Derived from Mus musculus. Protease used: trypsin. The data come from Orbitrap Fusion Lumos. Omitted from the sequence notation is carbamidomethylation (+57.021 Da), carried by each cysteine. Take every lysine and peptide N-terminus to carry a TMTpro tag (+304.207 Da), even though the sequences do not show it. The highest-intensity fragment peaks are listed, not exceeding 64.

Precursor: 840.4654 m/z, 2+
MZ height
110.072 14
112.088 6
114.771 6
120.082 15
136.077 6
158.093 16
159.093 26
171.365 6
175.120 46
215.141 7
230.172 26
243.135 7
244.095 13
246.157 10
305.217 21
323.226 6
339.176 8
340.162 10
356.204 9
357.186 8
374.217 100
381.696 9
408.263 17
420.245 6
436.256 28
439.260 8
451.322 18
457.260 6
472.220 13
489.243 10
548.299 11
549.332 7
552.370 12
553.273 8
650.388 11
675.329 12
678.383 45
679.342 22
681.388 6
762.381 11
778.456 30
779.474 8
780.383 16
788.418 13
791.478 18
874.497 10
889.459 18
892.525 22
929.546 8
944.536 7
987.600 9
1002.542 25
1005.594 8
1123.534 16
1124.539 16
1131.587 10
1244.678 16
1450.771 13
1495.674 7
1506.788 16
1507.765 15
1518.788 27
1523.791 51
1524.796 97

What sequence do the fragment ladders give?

The precursor sits at m/z 840.4654 with charge 2+, so the neutral mass is 1678.916 Da.

Reading the y ions from the C-terminus, with water plus a proton (19.018) as the start:
y1 175.120: +156.102 = R
y2 246.157: +71.037 = A
y3 374.217: +128.060 = Q
y4 489.243: +115.026 = D
y5 675.329: +186.086 = W
y6 788.418: +113.089 = L/I
y7 889.459: +101.041 = T
y8 1002.542: +113.083 = L/I
y9 1131.587: +129.045 = E
y10 1244.678: +113.091 = L/I
From: last y ion; to: whole peptide (MH+); difference: 435.25 = M with the terminal +304.21

The b ladder begins at 1.007 (a proton) and is read from the N-terminus:
b1 436.256: +435.249 = M with the terminal +304.21
b2 549.332: +113.076 = L/I
b3 678.383: +129.051 = E
b4 791.478: +113.095 = L/I
b5 892.525: +101.047 = T
b6 1005.594: +113.069 = L/I

The peptide in the match is MLEITLWDQAR, at 1678.904 Da by calculation. The steps do not tell L from I, so the letters chosen there are not shown by the ladders.

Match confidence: 99%
Interpreted peaks: 374.217 y3+ | 175.120 y1+ | 678.383 b3+ | 436.256 b1+ | 159.093 imm W | 1002.542 y8+ | 892.525 b5+ | 305.217 tag ion | 791.478 b4+ | 889.459 y7+ | 408.263 a1+ | 158.093 y1-NH3+ | 1244.678 y10+ | 788.418 y6+ | 244.095 int DQ | 472.220 y4-NH3+ | 675.329 y5+ | 650.388 a3+ | 489.243 y4+ | 1131.587 y9+ | 246.157 y2+ | 874.497 b5-H2O+ | 987.600 b6-H2O+ | 356.204 y3-H2O+ | 1005.594 b6+ | 357.186 y3-NH3+ | 215.141 int IT | 549.332 b2+ | 243.135 int LE | 112.088 imm R-NH3